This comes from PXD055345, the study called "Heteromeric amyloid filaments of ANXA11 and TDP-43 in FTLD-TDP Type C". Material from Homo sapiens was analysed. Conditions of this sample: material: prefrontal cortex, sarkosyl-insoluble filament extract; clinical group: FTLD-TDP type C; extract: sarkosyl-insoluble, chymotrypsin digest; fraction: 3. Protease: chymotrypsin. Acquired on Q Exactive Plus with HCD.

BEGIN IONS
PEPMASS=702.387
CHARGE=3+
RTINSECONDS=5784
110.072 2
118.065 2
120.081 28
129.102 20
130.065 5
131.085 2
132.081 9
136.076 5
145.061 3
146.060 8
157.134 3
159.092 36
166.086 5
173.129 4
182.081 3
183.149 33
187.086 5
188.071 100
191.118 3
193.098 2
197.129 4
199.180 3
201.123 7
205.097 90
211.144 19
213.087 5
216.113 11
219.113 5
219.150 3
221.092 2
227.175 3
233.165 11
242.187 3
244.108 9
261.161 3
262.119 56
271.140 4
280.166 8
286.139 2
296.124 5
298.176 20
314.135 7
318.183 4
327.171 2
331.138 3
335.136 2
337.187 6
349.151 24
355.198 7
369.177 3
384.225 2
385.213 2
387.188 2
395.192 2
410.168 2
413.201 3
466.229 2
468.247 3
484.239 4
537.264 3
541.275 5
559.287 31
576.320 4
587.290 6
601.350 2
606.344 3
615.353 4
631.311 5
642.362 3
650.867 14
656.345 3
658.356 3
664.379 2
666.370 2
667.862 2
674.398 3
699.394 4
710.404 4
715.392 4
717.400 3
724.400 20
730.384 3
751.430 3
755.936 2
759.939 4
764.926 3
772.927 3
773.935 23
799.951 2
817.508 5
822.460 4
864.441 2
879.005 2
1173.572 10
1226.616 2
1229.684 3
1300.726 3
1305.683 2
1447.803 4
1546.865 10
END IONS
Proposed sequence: IKKIGYNPDTVAFVPISGW
Est. probability: 99%
PTMs: none
Chemical formula: C101H153N23O26
Calculated mass: 2104.1357 Da
Matched intensity: 64%
Bond coverage: 9 of 18
Neutral mass: 2104.139 Da
Identified fragments: 205.097 y(1); 262.119 y(2); 349.151 y(3); 559.287 y(5); 658.356 y(6); 242.187 b(2); 1229.684 b(11); 615.353 b(11) 2+; 1300.726 b(12); 650.867 b(12) 2+; 1447.803 b(13); 724.400 b(13) 2+; 1546.865 b(14); 773.935 b(14) 2+; 822.460 b(15) 2+; 879.005 b(16) 2+; 187.086 y(1)-H2O; 244.108 y(2)-H2O; 331.138 y(3)-H2O; 541.275 y(5)-H2O; 606.344 b(11)-H2O 2+; 715.392 b(13)-H2O 2+; 764.926 b(14)-H2O 2+; 145.061 internal SG; 173.129 internal TV-CO; 183.149 internal PI-CO; 191.118 internal AF-CO; 193.098 internal GY-CO; 197.129 internal VP; 201.123 internal TV; 211.144 internal PI; 213.087 internal PD; 219.113 internal AF; 221.092 internal GY; 280.166 internal PIS-H2O; 296.124 internal PDT-H2O; 298.176 internal PIS; 314.135 internal PDT; 318.183 internal VAF; 335.136 internal GYN; 355.198 internal PISG; 387.188 internal DTVA; 413.201 internal PDTV; 484.239 internal PDTVA; 631.311 internal PDTVAF; 120.081 F immonium; 136.076 Y immonium; 159.092 W immonium